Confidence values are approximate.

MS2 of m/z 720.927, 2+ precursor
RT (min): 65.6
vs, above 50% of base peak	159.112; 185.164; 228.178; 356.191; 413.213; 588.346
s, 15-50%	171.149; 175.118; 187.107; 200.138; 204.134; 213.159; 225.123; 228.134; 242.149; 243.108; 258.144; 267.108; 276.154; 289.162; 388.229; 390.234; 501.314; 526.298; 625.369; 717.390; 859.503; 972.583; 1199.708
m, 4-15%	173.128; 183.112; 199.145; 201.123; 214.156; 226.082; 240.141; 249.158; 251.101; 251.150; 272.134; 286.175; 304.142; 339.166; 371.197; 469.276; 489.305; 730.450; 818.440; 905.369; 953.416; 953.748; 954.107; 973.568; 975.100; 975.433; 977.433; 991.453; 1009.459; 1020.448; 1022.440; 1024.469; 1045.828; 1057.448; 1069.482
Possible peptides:
1. LQNILEQIVSVGK, confident
Molecular formula: C64H113N17O20; Matched intensity: 25%; Bond coverage: 8 of 12; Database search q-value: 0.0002; From protein: Glutamate receptor 4 (GRIA4, P48058); Protein's organism: Homo sapiens; Precursor neutral mass: 1439.839 Da; Residues the ladder does not order: L1-Q2, Q7-I8, S10-V11, G12-K13
Peaks accounted for: 187.107 is y2-NH3 | 204.134 is y2 | 214.156 is a2 | 225.123 is b2-NH3 | 242.149 is b2 | 286.175 is y3-NH3 | 339.166 is b3-NH3 | 356.191 is b3 | 390.234 is y4 | 469.276 is b4 | 489.305 is y5 | 730.450 is y7 | 859.503 is y8 | 972.583 is y9 | 1199.708 is y11

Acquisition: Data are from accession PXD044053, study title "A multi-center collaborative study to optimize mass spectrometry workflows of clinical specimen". The biological material was derived from Homo sapiens. The digestion used trypsin. The experiment used HCD for fragmentation.